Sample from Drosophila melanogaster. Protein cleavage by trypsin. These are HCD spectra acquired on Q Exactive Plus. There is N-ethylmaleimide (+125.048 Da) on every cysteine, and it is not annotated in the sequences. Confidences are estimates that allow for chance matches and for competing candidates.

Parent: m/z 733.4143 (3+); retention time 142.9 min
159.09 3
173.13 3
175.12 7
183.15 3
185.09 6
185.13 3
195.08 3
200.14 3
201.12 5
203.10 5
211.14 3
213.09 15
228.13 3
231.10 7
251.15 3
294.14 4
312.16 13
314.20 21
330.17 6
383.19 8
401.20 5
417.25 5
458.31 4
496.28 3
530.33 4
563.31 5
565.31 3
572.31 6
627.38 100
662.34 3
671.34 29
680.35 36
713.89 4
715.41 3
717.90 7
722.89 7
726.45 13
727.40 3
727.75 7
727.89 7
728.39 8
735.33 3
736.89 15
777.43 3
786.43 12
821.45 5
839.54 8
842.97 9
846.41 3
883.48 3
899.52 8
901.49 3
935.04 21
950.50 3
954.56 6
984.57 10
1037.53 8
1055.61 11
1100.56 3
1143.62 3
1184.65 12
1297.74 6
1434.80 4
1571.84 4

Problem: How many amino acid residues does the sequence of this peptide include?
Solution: It contains 19 residues.

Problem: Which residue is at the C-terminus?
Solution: Arginine, i.e. R.

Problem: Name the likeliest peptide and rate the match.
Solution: ETVAILHHIETDLVPIIER
Confidence: 99%

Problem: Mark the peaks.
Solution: b12^2 680.35, b12-H2O^2 671.34, y5^2 314.20, y16^2 935.04, b13^2 736.89, b2-H2O 213.09, b3-H2O 312.16, y6 726.45, y10 1184.65, b14^2 786.43, y9 1055.61, y17^2 984.57, y14^2 842.97, b13-H2O^2 iso1 728.39, y15^2 899.52, b4-H2O 383.19, y7 839.54, b2 231.10, y12^2 717.90, y1 175.12, b13-H2O^2 727.89, b3 330.17, y8 954.56, y11 1297.74, b10^2 572.31, b4 401.20, y3 417.25, int TV 201.12, a2 203.10, b10-H2O^2 563.31, y12 1434.80, y4 530.33, b14 1571.84, int PI-CO 183.15, int AI 185.13, b14-H2O^2 777.43, b5-H2O 496.28, int PI 211.14, b8 901.49, int LH 251.15, b8-H2O 883.48, int TV-CO 173.13, b10 1143.62

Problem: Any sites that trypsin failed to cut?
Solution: It has none.

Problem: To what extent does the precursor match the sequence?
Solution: Theory gives m/z 733.4108; the error is then +4.7 ppm.